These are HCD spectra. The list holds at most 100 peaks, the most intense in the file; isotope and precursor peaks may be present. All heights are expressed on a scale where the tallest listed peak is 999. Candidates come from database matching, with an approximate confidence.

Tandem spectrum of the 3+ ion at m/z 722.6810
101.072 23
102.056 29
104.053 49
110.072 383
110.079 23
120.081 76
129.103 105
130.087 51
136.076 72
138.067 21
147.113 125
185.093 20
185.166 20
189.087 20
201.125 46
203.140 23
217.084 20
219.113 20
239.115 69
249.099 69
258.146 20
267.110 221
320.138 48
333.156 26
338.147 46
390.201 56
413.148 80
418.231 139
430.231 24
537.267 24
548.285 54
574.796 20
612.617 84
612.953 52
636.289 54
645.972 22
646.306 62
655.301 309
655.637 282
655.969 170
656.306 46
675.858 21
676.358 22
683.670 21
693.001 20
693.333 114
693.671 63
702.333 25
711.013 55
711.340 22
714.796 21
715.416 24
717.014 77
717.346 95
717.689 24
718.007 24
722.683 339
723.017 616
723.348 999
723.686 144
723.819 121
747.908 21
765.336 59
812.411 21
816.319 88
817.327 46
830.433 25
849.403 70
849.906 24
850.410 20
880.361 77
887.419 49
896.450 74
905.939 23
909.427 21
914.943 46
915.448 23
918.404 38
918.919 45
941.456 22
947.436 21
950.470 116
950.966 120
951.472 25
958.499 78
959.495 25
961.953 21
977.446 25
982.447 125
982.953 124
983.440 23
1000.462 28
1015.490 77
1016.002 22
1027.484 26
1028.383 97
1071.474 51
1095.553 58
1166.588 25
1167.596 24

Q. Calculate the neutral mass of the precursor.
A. 2165.021 Da. Working: subtract the proton mass 1.00728 from the m/z, then multiply by 3.

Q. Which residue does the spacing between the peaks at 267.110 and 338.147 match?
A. Delta = 71.037; match: alanine (A) (residue mass 71.037).

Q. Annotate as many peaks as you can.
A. 101.072: immonium Q; 102.056: immonium E; 110.072: immonium H; 120.081: immonium F; 203.140: y2; 239.115: a2; 249.099: b2-H2O; 267.110: b2; 320.138: b3-H2O; 338.147: b3; 548.285: y9++; 574.796: y10-H2O++; 675.858: y12++; 676.358: y12++ isotope; 715.416: y6; 717.014: parent-NH3+++; 717.346: parent-NH3+++ isotope; 722.683: parent+++; 723.017: parent+++ isotope; 723.348: parent+++ 2nd isotope; 723.686: parent+++ 3rd isotope; 812.411: y7-H2O; 816.319: b7; 817.327: b7 isotope; 830.433: y7; 905.939: y16-H2O++; 909.427: b16-H2O++; 914.943: y16++; 915.448: y16++ isotope; 918.404: b16++; 941.456: y8-NH3; 950.470: y17++; 950.966: y17++ isotope; 951.472: y17++ 2nd isotope; 958.499: y8; 959.495: y8 isotope; 982.447: b17++; 982.953: b17++ isotope; 1071.474: b10; 1095.553: y9; 1166.588: y10; 1167.596: y10 isotope

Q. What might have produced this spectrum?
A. HEAFESDLAAHQDRVEQIA (0.99)

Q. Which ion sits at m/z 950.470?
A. m/z 950.470 corresponds to y17++, i.e. the last 17 residues (AFESDLAAHQDRVEQIA), charge 2+.

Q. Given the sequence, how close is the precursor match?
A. By calculation the m/z is 722.6785, which means an error of +3.4 ppm.